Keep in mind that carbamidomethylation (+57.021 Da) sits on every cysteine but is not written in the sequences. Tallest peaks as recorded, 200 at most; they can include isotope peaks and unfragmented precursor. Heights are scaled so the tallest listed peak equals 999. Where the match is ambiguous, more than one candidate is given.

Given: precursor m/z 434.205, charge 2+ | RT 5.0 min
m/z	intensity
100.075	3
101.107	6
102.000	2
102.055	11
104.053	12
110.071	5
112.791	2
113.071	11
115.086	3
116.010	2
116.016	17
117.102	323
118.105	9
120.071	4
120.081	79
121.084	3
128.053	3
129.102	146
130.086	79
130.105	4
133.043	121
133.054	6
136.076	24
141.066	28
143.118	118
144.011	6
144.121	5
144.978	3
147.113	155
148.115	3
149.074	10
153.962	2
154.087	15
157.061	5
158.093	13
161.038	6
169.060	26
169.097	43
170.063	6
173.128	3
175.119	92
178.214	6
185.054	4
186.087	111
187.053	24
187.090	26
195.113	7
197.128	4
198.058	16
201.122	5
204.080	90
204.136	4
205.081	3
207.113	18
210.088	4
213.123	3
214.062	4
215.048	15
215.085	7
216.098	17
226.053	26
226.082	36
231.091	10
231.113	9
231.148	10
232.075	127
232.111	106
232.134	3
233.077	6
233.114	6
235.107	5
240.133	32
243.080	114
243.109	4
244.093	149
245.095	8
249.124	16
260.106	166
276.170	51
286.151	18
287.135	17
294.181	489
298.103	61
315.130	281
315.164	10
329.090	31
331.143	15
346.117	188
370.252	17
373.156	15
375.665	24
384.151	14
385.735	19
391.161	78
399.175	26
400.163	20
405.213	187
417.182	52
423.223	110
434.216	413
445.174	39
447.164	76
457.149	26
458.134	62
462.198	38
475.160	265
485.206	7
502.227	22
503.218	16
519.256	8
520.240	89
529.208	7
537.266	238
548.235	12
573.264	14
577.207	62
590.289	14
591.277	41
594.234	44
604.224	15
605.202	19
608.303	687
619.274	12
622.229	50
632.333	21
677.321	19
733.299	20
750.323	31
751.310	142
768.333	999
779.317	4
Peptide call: VCANEFK, 99%
Elemental formula: C37H58N10O12S
Monoisotopic mass: 866.3956 Da
Share of listed intensity explained: 69%
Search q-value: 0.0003
Observed mass: 866.395 Da
Peak assignments: y6 = 768.333; y5 = 608.303; y2 = 294.181; internal ANE = 315.130; internal CANE = 475.160; y4 = 537.266; internal CAN = 346.117; y3-H2O = 405.213; b2 = 260.106; y1 = 147.113; internal NE = 244.093; y1-H2O = 129.102; y6-NH3 = 751.310; internal CA = 232.075; immonium C(cam) = 133.043; internal AN = 186.087; y3 = 423.223; a2 = 232.111; internal CA-CO = 204.080; y4-NH3 = 520.240; immonium F = 120.081; y1-NH3 = 130.086; internal NEF = 391.161; y2-H2O = 276.170; y5-NH3 = 591.277; internal ANEF = 462.198; internal NE-H2O = 226.082; y6-H2O = 750.323; internal AN M+1 = 187.090; y6-H2O++ = 375.665; internal NE-CO = 216.098; b3 = 331.143; y5-H2O = 590.289; internal AN-CO = 158.093; immonium E = 102.055; y4-H2O = 519.256; internal NE M+1 = 245.095; a2 M+1 = 233.114; internal CA M+1 = 233.077; immonium K = 101.107; y1-H2O M+1 = 130.105; y1 M+1 = 148.115; immonium F M+1 = 121.084; internal CA-CO M+1 = 205.081

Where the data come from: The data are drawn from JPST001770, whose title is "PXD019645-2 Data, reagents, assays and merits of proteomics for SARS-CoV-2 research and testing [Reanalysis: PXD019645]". Protein cleavage by trypsin. Spectra from Orbitrap Fusion Lumos.